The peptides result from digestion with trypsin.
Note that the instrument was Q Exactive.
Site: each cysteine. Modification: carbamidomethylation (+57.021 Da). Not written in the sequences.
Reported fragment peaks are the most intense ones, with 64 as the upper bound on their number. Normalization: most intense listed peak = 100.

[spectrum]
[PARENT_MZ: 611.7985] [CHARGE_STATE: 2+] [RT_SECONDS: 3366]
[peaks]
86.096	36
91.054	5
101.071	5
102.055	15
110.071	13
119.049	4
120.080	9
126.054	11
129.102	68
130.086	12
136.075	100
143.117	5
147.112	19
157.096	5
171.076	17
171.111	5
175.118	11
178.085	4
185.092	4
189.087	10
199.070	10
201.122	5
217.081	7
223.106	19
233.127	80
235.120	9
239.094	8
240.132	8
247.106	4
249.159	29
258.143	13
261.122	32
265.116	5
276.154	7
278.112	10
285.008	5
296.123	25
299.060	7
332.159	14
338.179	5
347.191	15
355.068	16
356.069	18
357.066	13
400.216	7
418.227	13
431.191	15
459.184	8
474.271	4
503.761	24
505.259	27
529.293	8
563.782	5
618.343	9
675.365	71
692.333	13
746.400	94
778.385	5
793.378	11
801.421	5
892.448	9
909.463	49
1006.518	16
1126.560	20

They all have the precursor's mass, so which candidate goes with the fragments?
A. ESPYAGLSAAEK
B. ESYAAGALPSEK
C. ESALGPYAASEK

The answer is A. Matching the b and y ions to the spectrum gives 12 for A, 5 for B and 6 for C.

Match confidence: 0.99
Assigned peaks:
| m/z | ion |
|---|---|
| 147.112 | y1 |
| 276.154 | y2 |
| 347.191 | y3 |
| 418.227 | y4 |
| 505.259 | y5 |
| 618.343 | y6 |
| 675.365 | y7 |
| 746.400 | y8 |
| 909.463 | y9 |
| 1006.518 | y10 |
| 503.761 | y10++ |
| 217.081 | b2 |
| 129.102 | y1-H2O |
| 130.086 | y1-NH3 |
| 258.143 | y2-H2O |
| 400.216 | y4-H2O |
| 199.070 | b2-H2O |
| 296.123 | b3-H2O |
| 459.184 | b4-H2O |
| 102.055 | a1 |
| 189.087 | a2 |
| 143.117 | GL-CO internal |
| 157.096 | SP-CO internal |
| 171.111 | GL internal |
| 185.092 | SP internal |
| 201.122 | LS internal |
| 233.127 | PY-CO internal |
| 261.122 | PY internal |
| 332.159 | PYA internal |
| 86.096 | imm L/I |
| 136.075 | imm Y |